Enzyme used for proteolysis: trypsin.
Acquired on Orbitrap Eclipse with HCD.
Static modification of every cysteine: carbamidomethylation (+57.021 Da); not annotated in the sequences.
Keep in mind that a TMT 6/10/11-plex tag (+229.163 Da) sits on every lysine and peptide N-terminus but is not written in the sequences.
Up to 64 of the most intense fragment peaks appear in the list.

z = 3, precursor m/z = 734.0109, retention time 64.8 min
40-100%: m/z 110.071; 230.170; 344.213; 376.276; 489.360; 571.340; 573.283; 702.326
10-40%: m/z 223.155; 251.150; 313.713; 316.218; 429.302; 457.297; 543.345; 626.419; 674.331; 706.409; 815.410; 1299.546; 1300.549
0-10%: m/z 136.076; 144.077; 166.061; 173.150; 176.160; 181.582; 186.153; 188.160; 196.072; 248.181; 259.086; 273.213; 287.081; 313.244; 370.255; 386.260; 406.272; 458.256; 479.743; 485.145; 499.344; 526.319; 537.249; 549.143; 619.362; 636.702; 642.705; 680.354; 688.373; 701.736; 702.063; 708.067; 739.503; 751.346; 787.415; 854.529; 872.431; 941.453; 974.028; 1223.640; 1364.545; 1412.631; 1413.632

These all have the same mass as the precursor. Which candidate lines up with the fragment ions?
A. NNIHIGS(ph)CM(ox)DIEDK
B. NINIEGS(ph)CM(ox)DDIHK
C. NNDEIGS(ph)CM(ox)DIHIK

Option C: NNDEIGS(ph)CM(ox)DIHIK. b and y ions with a match: 4 for A, 6 for B and 13 for C.

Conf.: 99%
Annotated peaks:
ion	m/z
y1 +K	376.28
y2 +I	489.36
y3 +H	626.42
y3²⁺	313.71
y4 +I	739.50
y4²⁺	370.26
y5 +D	854.53
b1 +N	344.21
b2 +N	458.26
b3 +D	573.28
b4 +E	702.33
b5 +I	815.41
b6 +G	872.43
b7-H3PO4	941.45
a1	316.22
a4	674.33
a5	787.42
IH-CO internal	223.16
IH internal	251.15
H immonium	110.07
whole tag	230.17